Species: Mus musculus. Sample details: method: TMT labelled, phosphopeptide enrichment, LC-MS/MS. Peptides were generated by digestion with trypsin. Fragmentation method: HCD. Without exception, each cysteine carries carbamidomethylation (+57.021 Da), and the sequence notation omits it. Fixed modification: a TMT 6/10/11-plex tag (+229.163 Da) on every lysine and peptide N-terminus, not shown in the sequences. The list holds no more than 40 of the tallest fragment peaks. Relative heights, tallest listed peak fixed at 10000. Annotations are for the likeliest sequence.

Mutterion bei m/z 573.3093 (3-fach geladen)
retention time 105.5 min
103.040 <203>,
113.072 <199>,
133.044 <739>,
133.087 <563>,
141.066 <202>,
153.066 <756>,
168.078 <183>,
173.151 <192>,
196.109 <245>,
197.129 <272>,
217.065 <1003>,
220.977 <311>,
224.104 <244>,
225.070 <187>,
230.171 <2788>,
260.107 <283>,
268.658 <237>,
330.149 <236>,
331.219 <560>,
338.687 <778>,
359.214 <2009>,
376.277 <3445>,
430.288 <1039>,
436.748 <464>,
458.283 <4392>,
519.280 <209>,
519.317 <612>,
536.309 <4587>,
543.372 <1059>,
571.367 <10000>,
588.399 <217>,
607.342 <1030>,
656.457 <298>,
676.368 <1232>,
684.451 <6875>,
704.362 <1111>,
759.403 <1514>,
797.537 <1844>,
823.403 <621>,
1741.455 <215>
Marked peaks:
- 571.367: b3
- 684.451: b4
- 536.309: y2
- 458.283: b2
- 376.277: y1
- 230.171: tag ion
- 359.214: b1
- 797.537: b5
- 676.368: y4-H3PO4
- 543.372: a3
- 430.288: a2
- 607.342: y3
- 338.687: y4-H3PO4^2+
- 133.044: imm. C(cam)
- 823.403: y5-H3PO4
- 331.219: a1
- 656.457: a4
- 268.658: y2^2+
- 519.280: y2-NH3
Possible sequences:
* EVLLLM[Oxidation]S[Phospho]ACK (confidence 0.99)
Mods: oxidation on M6 and phosphorylation on S7; Calculated mass: 1716.8961 Da; Backbone bonds with an ion: 8 of 9; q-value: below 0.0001; Taxon: Mus musculus; Observed mass: 1716.906 Da; Residues whose order the peaks leave open: M6-S7